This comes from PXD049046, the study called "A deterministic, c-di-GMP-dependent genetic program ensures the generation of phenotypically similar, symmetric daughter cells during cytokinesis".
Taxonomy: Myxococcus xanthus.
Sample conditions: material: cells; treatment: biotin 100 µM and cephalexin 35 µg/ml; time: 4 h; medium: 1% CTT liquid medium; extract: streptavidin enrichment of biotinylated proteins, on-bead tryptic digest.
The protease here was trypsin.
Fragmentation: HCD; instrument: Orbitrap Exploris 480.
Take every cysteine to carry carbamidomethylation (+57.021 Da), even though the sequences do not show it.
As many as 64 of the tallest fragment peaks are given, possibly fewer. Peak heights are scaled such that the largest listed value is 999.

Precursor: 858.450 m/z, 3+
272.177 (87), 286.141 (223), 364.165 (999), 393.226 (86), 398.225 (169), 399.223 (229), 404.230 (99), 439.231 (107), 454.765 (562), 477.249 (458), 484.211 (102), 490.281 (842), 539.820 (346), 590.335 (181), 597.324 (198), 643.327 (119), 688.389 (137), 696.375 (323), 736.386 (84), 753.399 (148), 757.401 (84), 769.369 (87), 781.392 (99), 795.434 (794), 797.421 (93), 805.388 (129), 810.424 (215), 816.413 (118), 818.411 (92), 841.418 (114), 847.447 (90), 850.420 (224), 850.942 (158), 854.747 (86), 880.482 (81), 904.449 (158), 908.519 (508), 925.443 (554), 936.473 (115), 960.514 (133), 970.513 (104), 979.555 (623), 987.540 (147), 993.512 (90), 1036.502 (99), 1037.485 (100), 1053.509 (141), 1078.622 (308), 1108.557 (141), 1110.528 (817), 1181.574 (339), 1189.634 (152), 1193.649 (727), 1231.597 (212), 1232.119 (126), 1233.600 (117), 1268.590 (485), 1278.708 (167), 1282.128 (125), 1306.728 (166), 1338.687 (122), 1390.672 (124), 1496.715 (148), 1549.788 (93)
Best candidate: DRPDLVVLAVDLSAGQNGYLICGK - secure
PTMs: only the fixed ones; Intensity explained: 55%
Fragment annotation:
- 364.17: y3
- 477.25: y4
- 590.34: y5
- 753.40: y6
- 810.42: y7
- 484.21: b4
- 696.38: b6
- 795.43: b7
- 398.23: b7(2+)
- 908.52: b8
- 454.77: b8(2+)
- 979.56: b9
- 490.28: b9(2+)
- 1078.62: b10
- 539.82: b10(2+)
- 1193.65: b11
- 597.32: b11(2+)
- 1306.73: b12
- 688.39: b13-18(2+)
- 286.14: int(AVD)
- 399.22: int(LAVD)